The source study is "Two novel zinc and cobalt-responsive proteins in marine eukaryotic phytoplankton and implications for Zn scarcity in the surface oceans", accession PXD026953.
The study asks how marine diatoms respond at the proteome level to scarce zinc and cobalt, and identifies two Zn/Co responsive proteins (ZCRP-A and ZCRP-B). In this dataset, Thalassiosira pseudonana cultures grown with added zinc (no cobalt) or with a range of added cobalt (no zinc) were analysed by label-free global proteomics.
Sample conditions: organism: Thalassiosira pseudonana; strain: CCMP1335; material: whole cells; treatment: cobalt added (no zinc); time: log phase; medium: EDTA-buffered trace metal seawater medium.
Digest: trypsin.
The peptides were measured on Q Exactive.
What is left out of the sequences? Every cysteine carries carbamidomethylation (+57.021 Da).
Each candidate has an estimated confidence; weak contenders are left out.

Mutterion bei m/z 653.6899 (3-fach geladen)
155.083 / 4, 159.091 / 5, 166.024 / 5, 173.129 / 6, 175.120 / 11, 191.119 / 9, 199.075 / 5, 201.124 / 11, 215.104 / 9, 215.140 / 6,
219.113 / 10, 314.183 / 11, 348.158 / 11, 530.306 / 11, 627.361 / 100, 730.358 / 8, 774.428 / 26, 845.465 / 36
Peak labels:
m/z 175.120: y1
m/z 530.306: y5
m/z 627.361: y6
m/z 314.183: y6++
m/z 774.428: y7
m/z 845.465: y8
m/z 215.104: b2
m/z 730.358: b7
m/z 155.083: int(PG)
m/z 173.129: int(IS-CO)
m/z 191.119: int(AF-CO)
m/z 201.124: int(IS)
m/z 215.140: int(TI)
m/z 219.113: int(AF)
Candidate: VDISSLDLGTIAFPGANLR - 0.90
PTMs: none
Error: +0.3 ppm
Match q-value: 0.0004
From protein: Uncharacterized protein (THAPSDRAFT_8031, B8C875)
Location: 101-119